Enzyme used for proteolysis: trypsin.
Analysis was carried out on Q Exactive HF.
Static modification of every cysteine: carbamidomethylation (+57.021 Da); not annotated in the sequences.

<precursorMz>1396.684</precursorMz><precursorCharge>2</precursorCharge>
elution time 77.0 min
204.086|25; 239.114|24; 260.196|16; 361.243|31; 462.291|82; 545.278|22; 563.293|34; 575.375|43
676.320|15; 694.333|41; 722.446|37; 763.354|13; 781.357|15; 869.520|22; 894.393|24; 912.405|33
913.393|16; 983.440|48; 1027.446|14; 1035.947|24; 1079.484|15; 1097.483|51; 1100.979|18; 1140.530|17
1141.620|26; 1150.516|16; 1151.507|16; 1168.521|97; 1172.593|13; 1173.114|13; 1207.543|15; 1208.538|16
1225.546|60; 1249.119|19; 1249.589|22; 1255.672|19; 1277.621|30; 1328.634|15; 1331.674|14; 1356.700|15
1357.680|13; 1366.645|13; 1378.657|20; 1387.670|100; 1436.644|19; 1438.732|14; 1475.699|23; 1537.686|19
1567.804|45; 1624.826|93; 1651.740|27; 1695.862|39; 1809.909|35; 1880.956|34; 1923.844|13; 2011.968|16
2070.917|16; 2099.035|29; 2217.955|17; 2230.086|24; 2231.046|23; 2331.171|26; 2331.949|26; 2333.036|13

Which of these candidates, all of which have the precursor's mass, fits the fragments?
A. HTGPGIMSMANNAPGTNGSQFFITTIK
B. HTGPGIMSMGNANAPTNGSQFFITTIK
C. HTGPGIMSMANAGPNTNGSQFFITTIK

Option C. Ion matches (b and y): 31 for A, 27 for B and 35 for C.

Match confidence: 0.99
Labelled peaks:
  239.114 b2
  260.196 y2
  361.243 y3
  462.291 y4
  545.278 b6-H2O
  563.293 b6
  575.375 y5
  676.320 b7-H2O
  694.333 b7
  722.446 y6
  763.354 b8-H2O
  781.357 b8
  869.520 y7
  894.393 b9-H2O
  912.405 b9
  983.440 b10
  1027.446 b21-NH3++
  1035.947 b21++
  1079.484 b11-H2O
  1097.483 b11
  1100.979 b22-NH3++
  1140.530 a12
  1141.620 y10
  1150.516 b12-H2O
  1151.507 b12-NH3
  1168.521 b12
  1207.543 b13-H2O
  1208.538 b13-NH3
  1225.546 b13
  1249.119 y24++
  1255.672 y11
  1277.621 y25++
  1356.700 y12
  1387.670 parent-H2O++
  1436.644 b15
  1537.686 b16
  1567.804 y14
  1624.826 y15
  1651.740 b17
  1695.862 y16
  1809.909 y17
  1880.956 y18
  1923.844 b20
  2011.968 y19
  2070.917 b21
  2099.035 y20
  2217.955 b22
  2230.086 y21